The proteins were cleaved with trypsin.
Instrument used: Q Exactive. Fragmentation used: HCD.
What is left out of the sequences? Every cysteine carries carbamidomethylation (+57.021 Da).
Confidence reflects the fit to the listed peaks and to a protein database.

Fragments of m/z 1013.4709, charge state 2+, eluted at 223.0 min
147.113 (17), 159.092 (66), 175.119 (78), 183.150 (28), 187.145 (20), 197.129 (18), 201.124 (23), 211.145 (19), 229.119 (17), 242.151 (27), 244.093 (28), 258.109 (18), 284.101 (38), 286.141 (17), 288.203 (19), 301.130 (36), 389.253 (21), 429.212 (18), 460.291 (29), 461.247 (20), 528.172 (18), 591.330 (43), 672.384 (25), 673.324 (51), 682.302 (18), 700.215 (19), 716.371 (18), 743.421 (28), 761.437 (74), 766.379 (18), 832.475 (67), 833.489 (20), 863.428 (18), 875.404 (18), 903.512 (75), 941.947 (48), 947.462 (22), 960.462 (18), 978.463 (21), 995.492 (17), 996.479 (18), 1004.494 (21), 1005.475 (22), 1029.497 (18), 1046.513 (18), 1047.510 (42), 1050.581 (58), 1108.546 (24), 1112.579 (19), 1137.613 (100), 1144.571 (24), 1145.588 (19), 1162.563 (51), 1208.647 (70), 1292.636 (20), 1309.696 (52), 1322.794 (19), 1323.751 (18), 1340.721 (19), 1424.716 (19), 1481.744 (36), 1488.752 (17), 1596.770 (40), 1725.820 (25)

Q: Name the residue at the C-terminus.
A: Arginine (R).

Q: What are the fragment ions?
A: 175.119 y1 +R, 288.203 y2 +I, 389.253 y3 +T, 460.291 y4 +A, 591.330 y5 +M, 761.437 y7 +GL, 832.475 y8 +A, 903.512 y9 +A, 1050.581 y10 +F, 1137.613 y11 +S, 1208.647 y12 +A, 1309.696 y13 +T, 1424.716 y14 +D, 1481.744 y15 +G, 1596.770 y16 +D, 1725.820 y17 +E, 301.130 b2 +WN, 743.421 y7-H2O, 284.101 b2-NH3, 528.172 b4-NH3, 700.215 b6-NH3, 242.151 int(AGL), 244.093 int(NE), 159.092 imm W

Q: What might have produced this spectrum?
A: WNEDGDTASFAAGLMATIR
Match probability: 99%